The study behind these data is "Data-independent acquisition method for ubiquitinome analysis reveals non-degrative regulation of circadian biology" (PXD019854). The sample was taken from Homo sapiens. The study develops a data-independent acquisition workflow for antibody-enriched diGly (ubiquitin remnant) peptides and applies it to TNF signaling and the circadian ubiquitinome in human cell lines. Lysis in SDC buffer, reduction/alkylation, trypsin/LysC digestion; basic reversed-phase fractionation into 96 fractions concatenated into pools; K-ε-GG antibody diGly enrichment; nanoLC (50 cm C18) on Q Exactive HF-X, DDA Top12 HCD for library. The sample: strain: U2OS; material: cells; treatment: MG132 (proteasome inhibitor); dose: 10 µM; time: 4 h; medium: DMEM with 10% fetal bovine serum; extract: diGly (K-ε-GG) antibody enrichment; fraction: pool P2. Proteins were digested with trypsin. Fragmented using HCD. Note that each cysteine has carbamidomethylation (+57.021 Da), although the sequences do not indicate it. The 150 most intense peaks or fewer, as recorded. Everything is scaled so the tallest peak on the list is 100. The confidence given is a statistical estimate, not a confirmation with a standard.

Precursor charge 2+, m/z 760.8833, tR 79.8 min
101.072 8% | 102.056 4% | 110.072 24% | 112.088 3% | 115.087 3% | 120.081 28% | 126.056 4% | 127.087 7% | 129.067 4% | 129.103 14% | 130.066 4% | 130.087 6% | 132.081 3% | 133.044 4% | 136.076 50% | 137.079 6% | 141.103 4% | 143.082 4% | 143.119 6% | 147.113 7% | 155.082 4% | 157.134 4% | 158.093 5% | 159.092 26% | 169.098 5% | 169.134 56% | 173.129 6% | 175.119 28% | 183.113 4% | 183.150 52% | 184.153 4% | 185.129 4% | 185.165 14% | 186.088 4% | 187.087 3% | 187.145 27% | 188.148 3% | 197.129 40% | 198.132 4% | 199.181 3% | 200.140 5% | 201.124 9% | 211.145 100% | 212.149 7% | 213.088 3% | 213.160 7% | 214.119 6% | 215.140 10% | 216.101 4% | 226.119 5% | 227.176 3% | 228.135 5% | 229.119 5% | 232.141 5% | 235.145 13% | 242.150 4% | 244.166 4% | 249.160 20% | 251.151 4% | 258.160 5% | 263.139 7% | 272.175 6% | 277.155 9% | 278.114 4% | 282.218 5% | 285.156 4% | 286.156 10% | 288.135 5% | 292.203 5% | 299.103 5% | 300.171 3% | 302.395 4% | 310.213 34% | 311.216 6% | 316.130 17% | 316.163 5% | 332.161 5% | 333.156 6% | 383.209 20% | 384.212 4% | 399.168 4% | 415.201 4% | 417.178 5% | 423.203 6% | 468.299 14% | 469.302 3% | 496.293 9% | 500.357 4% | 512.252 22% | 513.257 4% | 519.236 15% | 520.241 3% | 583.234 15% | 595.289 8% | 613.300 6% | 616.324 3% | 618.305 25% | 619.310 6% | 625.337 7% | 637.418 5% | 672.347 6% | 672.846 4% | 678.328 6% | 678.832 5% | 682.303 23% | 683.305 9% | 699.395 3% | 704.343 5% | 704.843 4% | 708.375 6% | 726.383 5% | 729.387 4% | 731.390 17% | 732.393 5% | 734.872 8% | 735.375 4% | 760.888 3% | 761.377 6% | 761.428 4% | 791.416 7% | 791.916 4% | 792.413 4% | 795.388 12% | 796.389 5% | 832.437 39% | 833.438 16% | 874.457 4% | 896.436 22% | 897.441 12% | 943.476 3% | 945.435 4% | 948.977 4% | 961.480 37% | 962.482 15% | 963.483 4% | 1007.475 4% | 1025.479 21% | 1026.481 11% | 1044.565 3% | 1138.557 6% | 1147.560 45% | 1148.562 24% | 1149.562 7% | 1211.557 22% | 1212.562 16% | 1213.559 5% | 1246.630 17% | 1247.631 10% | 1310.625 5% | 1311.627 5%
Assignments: {"102.056": "E immonium", "112.088": "R-NH3 immonium", "133.044": "C(cam) immonium", "158.093": "y1-NH3+", "159.092": "W immonium", "175.119": "y1+", "183.150": "a2+", "184.153": "a2+ M+1", "211.145": "b2+", "212.149": "b2+ M+1", "282.218": "a3+", "292.203": "b3-H2O+", "310.213": "b3+", "311.216": "b3+ M+1", "383.209": "PVW internal", "384.212": "PVW internal M+1", "399.168": "WET-H2O internal", "415.201": "VWE internal", "417.178": "WET internal", "423.203": "y3+", "468.299": "a4+", "469.302": "a4+ M+1", "496.293": "b4+", "512.252": "PVWE internal", "513.257": "PVWE internal M+1", "519.236": "y4-CH4SO+", "520.241": "y4-CH4SO+ M+1", "583.234": "y4+", "613.300": "PVWET internal", "618.305": "y5-CH4SO+", "619.310": "y5-CH4SO+ M+1", "625.337": "b5+", "672.347": "y11-CH4SO++", "672.846": "y11-CH4SO++ M+1", "682.303": "y5+", "683.305": "y5+ M+1", "704.343": "y11++", "704.843": "y11++ M+1", "708.375": "b6-H2O+", "726.383": "b6+", "731.390": "y6-CH4SO+", "732.393": "y6-CH4SO+ M+1", "760.888": "p++", "795.388": "y6+", "796.389": "y6+ M+1", "832.437": "y7-CH4SO+", "833.438": "y7-CH4SO+ M+1", "896.436": "y7+", "897.441": "y7+ M+1", "961.480": "y8-CH4SO+", "962.482": "y8-CH4SO+ M+1", "963.483": "y8-CH4SO+ M+2", "1007.475": "y8-H2O+", "1025.479": "y8+", "1026.481": "y8+ M+1", "1147.560": "y9-CH4SO+", "1148.562": "y9-CH4SO+ M+1", "1149.562": "y9-CH4SO+ M+2", "1211.557": "y9+", "1212.562": "y9+ M+1", "1213.559": "y9+ M+2", "1246.630": "y10-CH4SO+", "1247.631": "y10-CH4SO+ M+1", "1310.625": "y10+", "1311.627": "y10+ M+1"}
Top hit: LPVWETIVCTM[+15.9949]R
Confidence: 99%
Chemical formula: C67H109N17O19S2; Explained intensity: 57%; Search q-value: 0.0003; Protein: AH receptor-interacting protein (AIP, O00170); Neutral mass: 1519.752 Da